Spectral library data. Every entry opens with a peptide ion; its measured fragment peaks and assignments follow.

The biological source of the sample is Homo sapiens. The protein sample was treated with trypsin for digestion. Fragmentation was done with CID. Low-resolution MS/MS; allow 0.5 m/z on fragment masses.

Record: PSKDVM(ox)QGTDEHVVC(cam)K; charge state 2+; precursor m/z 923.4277
(307.20,4.9%) [y2+] (406.30,8.1%) [y3+] (410.19,6.0%) [b4-H2O+] (505.38,6.3%) [y4+]
(527.29,6.2%) [b5+] (642.38,11.3%) [y5+] (651.41,10.9%) [y11-H2O++] (674.26,6.4%) [b6+]
(712.57,9.4%) (721.16,4.8%) (753.44,8.2%) [y6-H2O+] (761.77,6.0%)
(767.46,9.2%) [y13++] (771.40,28.0%) [y6+] (772.42,5.4%) [y6+ isotope] (790.27,5.5%)
(800.50,8.2%) (802.43,9.5%) [b7+] (813.90,7.2%) (818.43,17.0%)
(830.01,8.6%) (831.38,9.6%) [y14++ or a8+] (841.47,4.7%) [b8-H2O+] (842.71,9.2%)
(843.60,5.7%) (850.38,31.2%) [b15++] (859.36,19.1%) [b8+] (870.24,6.9%)
(874.18,7.4%) (874.83,6.5%) [y15++] (881.27,4.7%) (882.57,31.6%)
(884.10,8.3%) (886.20,11.1%) (890.66,13.1%) (891.46,100.0%)
(892.15,17.2%) (894.22,5.6%) (899.43,5.2%) (905.35,11.4%)
(905.96,8.7%) (914.39,45.8%) [prec-H2O++] (960.33,5.9%) [b9+] (1013.53,5.6%)
(1044.46,21.6%) [y9+] (1075.49,26.5%) [b10+] (1140.62,5.9%) (1155.57,4.6%) [y10-NH3+]
(1172.31,8.3%) (1198.65,6.2%) (1204.43,11.2%) [b11+] (1255.71,7.5%)
(1319.57,25.1%) [y11+] (1341.57,6.7%) [b12+] (1354.60,7.6%) (1376.70,7.4%)
(1418.59,10.7%) [y12+] (1423.42,5.6%) (1440.67,15.5%) [b13+] (1469.68,4.7%)
(1475.70,7.2%) (1533.65,8.4%) [y13+] (1539.69,19.2%) [b14+] (1540.73,7.6%) [b14+ isotope]
Confidence in the match: 0.99